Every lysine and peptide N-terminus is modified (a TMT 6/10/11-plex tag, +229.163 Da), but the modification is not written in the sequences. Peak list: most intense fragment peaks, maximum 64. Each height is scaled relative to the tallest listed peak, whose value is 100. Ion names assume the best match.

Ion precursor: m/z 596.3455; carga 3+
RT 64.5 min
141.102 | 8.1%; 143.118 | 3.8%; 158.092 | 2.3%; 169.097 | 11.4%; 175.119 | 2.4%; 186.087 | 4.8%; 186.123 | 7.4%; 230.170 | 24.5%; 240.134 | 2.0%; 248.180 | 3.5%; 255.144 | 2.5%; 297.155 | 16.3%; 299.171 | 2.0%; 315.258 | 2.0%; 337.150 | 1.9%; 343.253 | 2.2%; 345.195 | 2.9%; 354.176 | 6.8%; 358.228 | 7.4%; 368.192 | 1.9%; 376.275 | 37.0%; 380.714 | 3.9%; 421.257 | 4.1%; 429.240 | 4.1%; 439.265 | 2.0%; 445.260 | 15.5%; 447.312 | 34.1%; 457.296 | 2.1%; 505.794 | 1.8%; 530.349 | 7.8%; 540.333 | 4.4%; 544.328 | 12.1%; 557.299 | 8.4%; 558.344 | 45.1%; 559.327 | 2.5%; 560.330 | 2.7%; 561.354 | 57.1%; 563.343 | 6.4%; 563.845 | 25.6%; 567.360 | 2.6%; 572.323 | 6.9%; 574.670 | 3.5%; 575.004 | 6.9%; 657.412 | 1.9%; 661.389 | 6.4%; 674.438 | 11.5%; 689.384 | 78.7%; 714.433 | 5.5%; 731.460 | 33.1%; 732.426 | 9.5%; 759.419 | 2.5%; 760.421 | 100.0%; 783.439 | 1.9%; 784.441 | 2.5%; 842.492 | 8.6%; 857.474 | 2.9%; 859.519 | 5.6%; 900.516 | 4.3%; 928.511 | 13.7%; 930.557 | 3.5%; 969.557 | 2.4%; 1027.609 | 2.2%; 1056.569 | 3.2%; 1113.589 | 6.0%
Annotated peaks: AP-CO internal at 141.102 | QG-CO internal at 158.092 | AP internal at 169.097 | QG internal at 186.087 | intact tag at 230.170 | APA internal at 240.134 | PAQ internal at 297.155 | QGL internal at 299.171 | PAQG internal at 354.176 | b1 at 358.228 | APAQ internal at 368.192 | y1 at 376.275 | b2 at 445.260 | y2 at 447.312 | y8-NH3^2 at 505.794 | a3 at 530.349 | b3-H2O at 540.333 | y3-NH3 at 544.328 | b3 at 558.344 | y3 at 561.354 | y4-NH3 at 657.412 | a4 at 661.389 | y4 at 674.438 | b4 at 689.384 | y5-NH3 at 714.433 | y5 at 731.460 | a5 at 732.426 | b5 at 760.421 | y6-NH3 at 842.492 | b6 at 857.474 | y6 at 859.519 | a7 at 900.516 | b7 at 928.511 | y7 at 930.557 | y8 at 1027.609 | b8 at 1056.569 | b9 at 1113.589
Best match: QSLMAPAQGLNAK
P(correct): 0.99
Elemental formula: C72[13C]8H137N19[15N]2O22S
Theoretical neutral mass: 1786.0177 Da
Backbone bonds with an ion: 12 of 12
Neutral mass: 1786.015 Da
Residues whose order the peaks leave open: none

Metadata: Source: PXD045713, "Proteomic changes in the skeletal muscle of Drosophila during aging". The sample derives from Drosophila melanogaster. Sample details: run type: fraction series; strain: w1118; material: thorax (skeletal muscle), male; mixed conditions: age 1 week and 8 weeks; fraction: 2. The digest was prepared with trypsin. For these measurements the instrument was Orbitrap Fusion and fragmentation was done by HCD.